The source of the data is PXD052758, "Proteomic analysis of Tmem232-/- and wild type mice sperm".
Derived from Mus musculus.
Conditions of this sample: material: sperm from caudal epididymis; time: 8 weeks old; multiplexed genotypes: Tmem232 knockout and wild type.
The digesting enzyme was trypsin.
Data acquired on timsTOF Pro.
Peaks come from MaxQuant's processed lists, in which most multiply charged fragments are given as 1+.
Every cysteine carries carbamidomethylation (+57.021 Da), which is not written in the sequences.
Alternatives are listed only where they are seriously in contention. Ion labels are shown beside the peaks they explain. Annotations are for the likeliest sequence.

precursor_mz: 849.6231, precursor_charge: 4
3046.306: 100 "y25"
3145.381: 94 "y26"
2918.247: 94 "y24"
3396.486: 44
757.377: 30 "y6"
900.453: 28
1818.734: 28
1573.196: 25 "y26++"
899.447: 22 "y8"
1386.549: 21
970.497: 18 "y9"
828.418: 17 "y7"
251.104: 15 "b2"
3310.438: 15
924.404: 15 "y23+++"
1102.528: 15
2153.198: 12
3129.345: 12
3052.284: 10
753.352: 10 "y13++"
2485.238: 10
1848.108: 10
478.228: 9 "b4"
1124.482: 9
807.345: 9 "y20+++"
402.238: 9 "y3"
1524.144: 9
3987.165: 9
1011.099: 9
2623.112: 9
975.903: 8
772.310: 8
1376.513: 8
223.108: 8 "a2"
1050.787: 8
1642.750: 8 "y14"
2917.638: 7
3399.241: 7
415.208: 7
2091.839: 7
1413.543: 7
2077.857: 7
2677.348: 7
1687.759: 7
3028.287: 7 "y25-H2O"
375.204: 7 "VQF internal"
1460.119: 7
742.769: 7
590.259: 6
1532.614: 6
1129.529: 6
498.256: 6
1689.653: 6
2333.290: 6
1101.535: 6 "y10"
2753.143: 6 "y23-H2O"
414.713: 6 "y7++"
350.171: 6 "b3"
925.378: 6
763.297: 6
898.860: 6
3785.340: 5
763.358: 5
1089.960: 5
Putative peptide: SYVQFFFGCRDCADHFEQMAAASMHQVR, 90%
Mods: only the fixed ones
Chemical formula: C147H211N43O43S4
Calculated mass: 3394.4529 Da
Error: +3.1 ppm
Explained intensity: 55%
Backbone bonds with an ion: 13 of 27
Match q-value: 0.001
Protein's organism: Mus musculus
Precursor neutral mass: 3394.463 Da
Order not shown by the fragments: S1-Y2, F6-G8, C9-D14, F16-Q18, S23-H25, Q26-R28